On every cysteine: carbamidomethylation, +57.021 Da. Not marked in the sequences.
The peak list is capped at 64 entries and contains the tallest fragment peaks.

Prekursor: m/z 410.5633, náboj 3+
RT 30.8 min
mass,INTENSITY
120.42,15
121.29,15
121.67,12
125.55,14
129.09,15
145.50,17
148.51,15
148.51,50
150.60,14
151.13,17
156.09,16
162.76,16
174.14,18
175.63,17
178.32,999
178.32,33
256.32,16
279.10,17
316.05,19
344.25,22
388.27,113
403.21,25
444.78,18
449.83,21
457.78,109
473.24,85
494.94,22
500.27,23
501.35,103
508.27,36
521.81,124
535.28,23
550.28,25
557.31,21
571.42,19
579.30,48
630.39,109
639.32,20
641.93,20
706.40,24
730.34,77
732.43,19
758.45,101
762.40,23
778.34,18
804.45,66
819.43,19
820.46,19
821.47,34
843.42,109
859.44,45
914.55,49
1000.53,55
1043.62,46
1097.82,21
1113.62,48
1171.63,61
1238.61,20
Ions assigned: 521.81 = c8²⁺, 388.27 = c3, 457.78 = c7²⁺, 630.39 = c5, 843.42 = z6, 501.35 = c4, 758.45 = c6, 473.24 = z3, 730.34 = z5, 1000.53 = z7+H, 914.55 = c7, 1113.62 = z8+H, 859.44 = y6, 508.27 = y7²⁺, 500.27 = z7²⁺
Candidate: TLRLEQRQW (confidence 99%)
Mods: none
Theoretical neutral mass: 1228.6677 Da
Bond coverage: 7 of 8
Protein match: IgGFc-binding protein (FCGBP, Q9Y6R7)
Species: Homo sapiens
Precursor neutral mass: 1228.668 Da

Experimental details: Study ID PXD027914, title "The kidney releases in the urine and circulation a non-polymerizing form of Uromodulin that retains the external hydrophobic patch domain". Sample origin: Homo sapiens. Conditions of this sample: method: Orbitrap Fusion Lumos, chymotrypsin digest, EThcD. The enzyme used for digestion was chymotrypsin. Peptide fragmentation: EThcD.